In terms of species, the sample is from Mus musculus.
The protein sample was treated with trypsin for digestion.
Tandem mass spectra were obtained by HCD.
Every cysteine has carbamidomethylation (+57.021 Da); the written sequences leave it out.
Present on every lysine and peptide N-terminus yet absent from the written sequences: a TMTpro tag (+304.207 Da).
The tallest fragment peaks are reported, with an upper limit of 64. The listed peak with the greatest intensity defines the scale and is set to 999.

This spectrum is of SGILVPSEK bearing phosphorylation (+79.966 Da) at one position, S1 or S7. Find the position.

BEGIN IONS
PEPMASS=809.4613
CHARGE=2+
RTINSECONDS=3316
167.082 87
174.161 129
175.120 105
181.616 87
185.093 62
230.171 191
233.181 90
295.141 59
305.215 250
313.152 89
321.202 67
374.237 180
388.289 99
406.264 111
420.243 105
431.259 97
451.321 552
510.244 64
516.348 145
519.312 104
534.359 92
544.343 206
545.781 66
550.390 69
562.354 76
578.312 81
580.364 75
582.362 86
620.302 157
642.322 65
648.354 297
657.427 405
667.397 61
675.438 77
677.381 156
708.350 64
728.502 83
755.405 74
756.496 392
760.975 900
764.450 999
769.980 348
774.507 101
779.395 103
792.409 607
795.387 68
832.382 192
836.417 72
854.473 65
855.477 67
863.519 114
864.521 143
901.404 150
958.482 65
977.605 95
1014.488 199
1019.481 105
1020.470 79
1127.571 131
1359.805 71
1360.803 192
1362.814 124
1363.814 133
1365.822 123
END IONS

S[Phospho]GILVPSEK, modified at S1. Putting the modification on S1 matches b4 at 755.405, y4 at 764.450 and y5 at 863.519; putting it on S7 does not.

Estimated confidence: 99%
Assignments: [(451.321, "y1 +K"), (580.364, "y2 +E"), (667.397, "y3 +S"), (764.450, "y4 +P"), (863.519, "y5 +V"), (642.322, "b3 +S[Phospho]GI"), (755.405, "b4 +L"), (854.473, "b5 +V"), (562.354, "y2-H2O"), (431.259, "b2-H3PO4"), (544.343, "b3-H3PO4"), (657.427, "b4-H3PO4"), (756.496, "b5-H3PO4"), (305.215, "whole tag"), (855.477, "b5 isotope")]